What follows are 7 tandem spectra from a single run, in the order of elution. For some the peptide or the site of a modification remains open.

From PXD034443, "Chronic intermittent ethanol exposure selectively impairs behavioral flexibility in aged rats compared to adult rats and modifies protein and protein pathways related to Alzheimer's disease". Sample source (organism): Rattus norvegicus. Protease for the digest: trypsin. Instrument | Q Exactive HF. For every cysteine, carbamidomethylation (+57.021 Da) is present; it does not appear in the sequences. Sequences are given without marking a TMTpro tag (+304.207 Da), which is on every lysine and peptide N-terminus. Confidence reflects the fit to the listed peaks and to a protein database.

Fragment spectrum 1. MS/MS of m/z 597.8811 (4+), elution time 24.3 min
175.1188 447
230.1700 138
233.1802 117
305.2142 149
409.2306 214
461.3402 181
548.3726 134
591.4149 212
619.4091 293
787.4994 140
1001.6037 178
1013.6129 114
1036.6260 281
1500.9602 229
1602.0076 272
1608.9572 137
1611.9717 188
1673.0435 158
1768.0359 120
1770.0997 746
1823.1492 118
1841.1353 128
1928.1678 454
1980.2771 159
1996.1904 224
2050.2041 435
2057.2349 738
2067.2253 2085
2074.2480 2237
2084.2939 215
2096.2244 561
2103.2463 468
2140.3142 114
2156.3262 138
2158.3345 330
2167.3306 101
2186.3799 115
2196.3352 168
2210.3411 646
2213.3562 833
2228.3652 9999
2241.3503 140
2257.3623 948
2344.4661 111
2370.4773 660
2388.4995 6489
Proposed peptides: none found

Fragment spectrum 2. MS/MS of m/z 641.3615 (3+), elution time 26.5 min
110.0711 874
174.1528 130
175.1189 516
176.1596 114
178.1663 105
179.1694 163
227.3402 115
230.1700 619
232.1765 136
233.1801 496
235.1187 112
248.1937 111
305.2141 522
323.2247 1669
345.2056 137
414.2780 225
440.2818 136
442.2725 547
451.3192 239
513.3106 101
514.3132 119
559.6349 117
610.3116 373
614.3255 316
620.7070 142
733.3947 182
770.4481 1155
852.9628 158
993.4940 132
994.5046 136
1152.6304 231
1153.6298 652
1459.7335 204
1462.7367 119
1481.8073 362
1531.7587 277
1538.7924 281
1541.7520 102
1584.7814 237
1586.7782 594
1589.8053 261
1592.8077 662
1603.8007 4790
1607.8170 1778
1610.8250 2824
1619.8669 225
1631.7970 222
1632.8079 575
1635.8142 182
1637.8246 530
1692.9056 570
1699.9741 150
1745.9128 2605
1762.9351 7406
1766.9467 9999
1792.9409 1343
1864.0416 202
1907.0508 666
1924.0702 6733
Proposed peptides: none found

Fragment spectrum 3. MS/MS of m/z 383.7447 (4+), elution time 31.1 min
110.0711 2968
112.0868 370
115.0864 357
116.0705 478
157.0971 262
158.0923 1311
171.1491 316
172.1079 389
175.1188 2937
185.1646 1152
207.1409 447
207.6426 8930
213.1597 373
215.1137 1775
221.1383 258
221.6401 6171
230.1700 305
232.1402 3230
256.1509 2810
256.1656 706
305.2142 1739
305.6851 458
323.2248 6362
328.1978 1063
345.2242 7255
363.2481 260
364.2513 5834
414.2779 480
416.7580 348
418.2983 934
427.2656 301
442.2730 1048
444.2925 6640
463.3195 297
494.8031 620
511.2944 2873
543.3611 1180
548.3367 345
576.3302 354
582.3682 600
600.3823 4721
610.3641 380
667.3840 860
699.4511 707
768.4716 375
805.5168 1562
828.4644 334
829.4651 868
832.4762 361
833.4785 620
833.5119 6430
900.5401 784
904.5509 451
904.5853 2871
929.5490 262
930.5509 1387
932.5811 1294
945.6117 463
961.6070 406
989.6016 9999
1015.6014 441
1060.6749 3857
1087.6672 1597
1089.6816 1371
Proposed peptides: no peptide assigned

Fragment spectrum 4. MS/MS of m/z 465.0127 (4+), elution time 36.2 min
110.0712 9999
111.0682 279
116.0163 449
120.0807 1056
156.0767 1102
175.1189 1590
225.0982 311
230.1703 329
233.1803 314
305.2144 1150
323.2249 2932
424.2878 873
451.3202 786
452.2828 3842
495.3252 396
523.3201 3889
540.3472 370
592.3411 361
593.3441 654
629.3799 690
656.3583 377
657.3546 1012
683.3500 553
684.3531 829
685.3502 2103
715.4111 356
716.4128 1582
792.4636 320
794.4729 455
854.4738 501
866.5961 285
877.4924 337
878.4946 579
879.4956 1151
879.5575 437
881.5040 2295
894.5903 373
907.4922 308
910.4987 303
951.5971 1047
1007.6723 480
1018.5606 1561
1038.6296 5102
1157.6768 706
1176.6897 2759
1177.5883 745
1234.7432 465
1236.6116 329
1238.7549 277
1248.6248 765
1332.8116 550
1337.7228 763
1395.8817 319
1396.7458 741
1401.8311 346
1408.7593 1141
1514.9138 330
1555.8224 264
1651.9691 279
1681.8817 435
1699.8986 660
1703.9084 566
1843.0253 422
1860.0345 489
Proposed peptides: no peptide assigned

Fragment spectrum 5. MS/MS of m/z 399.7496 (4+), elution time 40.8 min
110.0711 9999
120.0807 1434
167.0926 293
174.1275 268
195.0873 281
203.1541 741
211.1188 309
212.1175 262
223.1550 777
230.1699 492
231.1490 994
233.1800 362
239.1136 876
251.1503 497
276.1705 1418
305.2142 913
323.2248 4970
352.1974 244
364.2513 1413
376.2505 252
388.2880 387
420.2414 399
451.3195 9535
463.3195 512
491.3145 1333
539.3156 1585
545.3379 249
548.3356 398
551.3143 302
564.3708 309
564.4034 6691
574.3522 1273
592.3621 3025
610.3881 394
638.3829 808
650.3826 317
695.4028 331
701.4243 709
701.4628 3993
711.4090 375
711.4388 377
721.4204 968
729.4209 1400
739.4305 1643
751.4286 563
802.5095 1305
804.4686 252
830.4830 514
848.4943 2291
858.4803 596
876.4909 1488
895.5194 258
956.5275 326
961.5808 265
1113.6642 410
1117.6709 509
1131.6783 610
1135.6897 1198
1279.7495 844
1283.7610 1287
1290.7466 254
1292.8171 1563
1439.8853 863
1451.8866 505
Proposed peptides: {"VYNLTHLK": "35%"}
Assignments: immonium H at 110.0711 | whole tag at 305.2142 | int(LTH) at 352.1974 | y1 at 451.3195 | y2 at 564.4034 | y3 at 701.4628 | y4 at 802.5095 | b5 at 895.5194

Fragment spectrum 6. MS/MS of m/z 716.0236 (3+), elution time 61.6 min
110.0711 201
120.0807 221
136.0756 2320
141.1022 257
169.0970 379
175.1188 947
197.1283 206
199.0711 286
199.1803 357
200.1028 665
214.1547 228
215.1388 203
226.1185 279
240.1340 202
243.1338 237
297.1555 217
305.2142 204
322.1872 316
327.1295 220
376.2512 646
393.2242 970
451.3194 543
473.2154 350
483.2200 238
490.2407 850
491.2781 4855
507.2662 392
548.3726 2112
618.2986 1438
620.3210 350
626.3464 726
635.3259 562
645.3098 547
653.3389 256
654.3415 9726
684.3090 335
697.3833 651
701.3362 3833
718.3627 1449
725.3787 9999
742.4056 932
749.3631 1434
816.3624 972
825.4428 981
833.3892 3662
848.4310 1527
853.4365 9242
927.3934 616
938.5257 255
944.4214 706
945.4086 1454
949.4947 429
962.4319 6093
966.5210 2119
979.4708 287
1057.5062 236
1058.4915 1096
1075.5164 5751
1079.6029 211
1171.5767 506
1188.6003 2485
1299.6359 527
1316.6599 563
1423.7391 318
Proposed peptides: {"ADSFNLSLSAMSQEWR": "40%"}
Assignments: immonium F at 120.0807 | y1 at 175.1188 | whole tag at 305.2142 | b1 at 376.2512 | y3-17 at 473.2154 | y3 at 490.2407 | b2 at 491.2781 | y4 at 618.2986 | a4 at 697.3833 | b4 at 725.3787

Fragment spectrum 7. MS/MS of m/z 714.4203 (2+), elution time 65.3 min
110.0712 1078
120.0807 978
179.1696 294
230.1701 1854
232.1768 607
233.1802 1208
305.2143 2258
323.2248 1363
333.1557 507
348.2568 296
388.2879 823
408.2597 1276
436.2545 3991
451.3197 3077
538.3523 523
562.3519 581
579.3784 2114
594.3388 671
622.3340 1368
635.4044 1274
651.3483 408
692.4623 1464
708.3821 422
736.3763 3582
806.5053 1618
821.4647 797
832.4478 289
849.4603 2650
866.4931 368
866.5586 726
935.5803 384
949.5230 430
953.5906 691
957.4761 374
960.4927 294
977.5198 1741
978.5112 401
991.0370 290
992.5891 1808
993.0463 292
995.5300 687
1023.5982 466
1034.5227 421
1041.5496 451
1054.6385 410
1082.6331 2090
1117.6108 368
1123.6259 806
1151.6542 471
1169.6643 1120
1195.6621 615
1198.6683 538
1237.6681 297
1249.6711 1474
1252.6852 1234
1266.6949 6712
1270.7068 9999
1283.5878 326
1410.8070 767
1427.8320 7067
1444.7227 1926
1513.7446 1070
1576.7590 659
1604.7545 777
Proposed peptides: {"TESNIQK": "50%"}
Assignments: whole tag at 305.2143 | y1 at 451.3197 | y2-17 at 562.3519 | y2 at 579.3784 | a3 at 594.3388 | b3 at 622.3340 | y3 at 692.4623 | a4 at 708.3821 | b4 at 736.3763 | y4 at 806.5053 | a5 at 821.4647 | b5 at 849.4603 | a6 at 949.5230 | b6-17 at 960.4927 | b6 at 977.5198 | precursor at 1427.8320